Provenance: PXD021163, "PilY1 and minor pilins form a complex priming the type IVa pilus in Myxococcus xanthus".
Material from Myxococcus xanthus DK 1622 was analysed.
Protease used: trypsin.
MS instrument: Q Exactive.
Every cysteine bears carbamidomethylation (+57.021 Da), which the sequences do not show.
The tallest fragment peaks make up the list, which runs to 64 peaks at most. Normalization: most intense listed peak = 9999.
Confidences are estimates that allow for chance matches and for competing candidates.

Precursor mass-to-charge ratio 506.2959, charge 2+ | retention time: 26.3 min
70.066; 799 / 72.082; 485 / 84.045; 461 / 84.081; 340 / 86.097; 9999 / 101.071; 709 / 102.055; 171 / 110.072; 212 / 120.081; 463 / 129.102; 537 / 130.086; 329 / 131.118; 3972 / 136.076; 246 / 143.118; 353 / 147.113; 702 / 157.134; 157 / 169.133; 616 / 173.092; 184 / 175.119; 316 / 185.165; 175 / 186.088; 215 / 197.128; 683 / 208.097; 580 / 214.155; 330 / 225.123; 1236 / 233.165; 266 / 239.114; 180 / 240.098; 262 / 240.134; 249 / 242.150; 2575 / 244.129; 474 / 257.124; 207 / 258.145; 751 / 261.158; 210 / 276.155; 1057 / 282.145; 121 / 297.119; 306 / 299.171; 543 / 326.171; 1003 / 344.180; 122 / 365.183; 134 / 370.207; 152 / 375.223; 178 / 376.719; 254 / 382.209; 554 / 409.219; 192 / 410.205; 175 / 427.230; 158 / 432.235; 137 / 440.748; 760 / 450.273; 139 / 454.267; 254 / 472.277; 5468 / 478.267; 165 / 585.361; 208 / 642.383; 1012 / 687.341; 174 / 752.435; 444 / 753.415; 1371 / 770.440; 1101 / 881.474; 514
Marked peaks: y1 at 147.113, y2 at 276.155, y3 at 375.223, y4 at 472.277, y5 at 585.361, y6 at 642.383, y7 at 770.440, b2 at 242.150, b3 at 370.207, b4 at 427.230, y1-H2O at 129.102, y1-NH3 at 130.086, y2-H2O at 258.145, y4-H2O at 454.267, y7-H2O at 752.435, y7-NH3 at 753.415, y7-H2O(2+) at 376.719, y8-NH3 at 881.474, y8-H2O(2+) at 440.748, b2-NH3 at 225.123, b4-H2O at 409.219, b4-NH3 at 410.205, a2 at 214.155, int PV-CO at 169.133, int QG at 186.088, int PV at 197.128, int QQ at 257.124, int QGI at 299.171, int PVE at 326.171, imm(P) at 70.066, imm(V) at 72.082, imm(E-H2O) at 84.045, imm(K-NH3) at 84.081, imm(L/I) at 86.097, imm(Q) at 101.071, imm(E) at 102.055
Possible peptides:
1. LQQGIPVEK (99%)
Modifications: none; Molecular formula: C45H78N12O14; Calculated monoisotopic mass: 1010.5760 Da; Mass error: +1.2 ppm; Bond coverage: 7 of 8; From protein: Nucleotide-binding protein MXAN_1478 (MXAN_1478, Q1DC88); Residues: 98-106; Protein's organism: Myxococcus xanthus; Precursor neutral mass: 1010.577 Da